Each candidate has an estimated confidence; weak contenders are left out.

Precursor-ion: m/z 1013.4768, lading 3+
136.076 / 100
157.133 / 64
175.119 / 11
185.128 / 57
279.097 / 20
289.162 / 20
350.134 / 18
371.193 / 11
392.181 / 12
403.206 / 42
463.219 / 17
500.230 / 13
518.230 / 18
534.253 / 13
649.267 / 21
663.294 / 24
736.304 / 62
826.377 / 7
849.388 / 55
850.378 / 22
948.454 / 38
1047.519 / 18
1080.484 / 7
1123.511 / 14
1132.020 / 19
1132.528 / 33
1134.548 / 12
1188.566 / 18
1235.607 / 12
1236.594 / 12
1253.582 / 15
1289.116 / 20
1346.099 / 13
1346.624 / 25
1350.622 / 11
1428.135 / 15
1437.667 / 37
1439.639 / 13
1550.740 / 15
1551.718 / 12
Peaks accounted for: y1 = 175.12, y2 = 289.16, y3 = 403.21, y4 = 518.23, y5 = 649.27, y6 = 736.30, y7 = 849.39, y8 = 948.45, y9 = 1047.52, y10 = 1134.55, y11 = 1235.61, y12 = 1350.62, y13 = 1437.67, y14 = 1550.74, y20^2 = 1132.02, y21^2 = 1188.57, y24^2 = 1346.10, b2 = 185.13, b4 = 463.22, b5 = 534.25, b6 = 663.29, y4-H2O = 500.23, y20-NH3^2 = 1123.51, a2 = 157.13, internal YD = 279.10, internal YDA = 350.13, internal LYD = 392.18, imm Y = 136.08, y20^2 isotope = 1132.53
Best candidate: ALYDAELSQMQTHISDTSVVLSMDNNR (0.99)
Monoisotopic mass: 3037.4121 Da | Mass error: -1.2 ppm | Share of listed intensity explained: 84% | Precursor neutral mass: 3037.409 Da

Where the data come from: Taxon: Homo sapiens. Recorded for this sample: material: tumor tissue; clinical group: papillary craniopharyngioma. The digestion used trypsin. Measured on Q Exactive Plus (HCD).